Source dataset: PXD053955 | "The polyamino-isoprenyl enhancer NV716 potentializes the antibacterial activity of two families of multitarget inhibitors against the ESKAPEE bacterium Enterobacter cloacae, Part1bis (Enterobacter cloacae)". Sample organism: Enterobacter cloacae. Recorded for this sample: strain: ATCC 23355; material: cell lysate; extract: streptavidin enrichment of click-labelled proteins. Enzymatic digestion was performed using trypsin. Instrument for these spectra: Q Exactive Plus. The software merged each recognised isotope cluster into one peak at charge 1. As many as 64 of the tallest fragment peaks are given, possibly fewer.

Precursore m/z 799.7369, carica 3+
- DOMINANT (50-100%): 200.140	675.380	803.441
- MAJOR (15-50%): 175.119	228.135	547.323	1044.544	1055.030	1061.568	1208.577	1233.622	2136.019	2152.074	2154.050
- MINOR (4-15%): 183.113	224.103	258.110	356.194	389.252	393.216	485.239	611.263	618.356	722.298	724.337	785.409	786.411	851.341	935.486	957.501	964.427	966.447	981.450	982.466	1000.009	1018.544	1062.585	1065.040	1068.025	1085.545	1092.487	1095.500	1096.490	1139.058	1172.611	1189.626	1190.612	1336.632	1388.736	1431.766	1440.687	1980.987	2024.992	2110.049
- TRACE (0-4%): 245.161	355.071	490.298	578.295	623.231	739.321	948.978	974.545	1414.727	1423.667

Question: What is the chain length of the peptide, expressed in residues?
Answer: Peptide length = 22 residues.

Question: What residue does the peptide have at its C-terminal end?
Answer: Arginine (R)

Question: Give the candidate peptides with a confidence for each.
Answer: NIQEMGGHVEIQSK[Carbamyl]QGAGTTIR
Estimated confidence: highly likely
Other contenders: -

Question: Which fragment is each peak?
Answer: 175.119 [y(1)], 200.140 [a(2)], 228.135 [b(2)], 258.110 [internal-QE], 356.194 [b(3)], 389.252 [y(3)], 393.216 [y(8)-H2O^2], 485.239 [b(4)], 490.298 [y(4)], 547.323 [y(5)], 618.356 [y(6)], 675.380 [y(7)], 786.411 [y(8)-NH3], 803.441 [y(8)], 957.501 [y(9)-NH3], 966.447 [b(9)], 974.545 [y(9)], 1044.544 [y(10)-NH3], 1061.568 [y(10)], 1085.545 [y(20)^2], 1095.500 [b(10)], 1172.611 [y(11)-NH3], 1189.626 [y(11)], 1208.577 [b(11)], 1336.632 [b(12)], 1414.727 [y(13)-NH3], 1423.667 [b(13)], 1431.766 [y(13)], 2024.992 [y(19)-NH3], 2152.074 [y(20)-H2O]

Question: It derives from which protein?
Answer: Chemotaxis protein CheA (TUM16652_24310, A0ABD0BRE0), residues 494 to 515 (other genes whose proteins hold it: 2).

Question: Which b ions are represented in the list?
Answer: b2, b3, b4, b9, b10, b11, b12 and b13.

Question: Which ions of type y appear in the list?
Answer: y1, y3, y4, y5, y6, y7, y8, y9, y10, y11, y13 and y20.

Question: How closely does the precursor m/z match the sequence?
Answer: Theory gives m/z 799.7362; the error is then +0.9 ppm.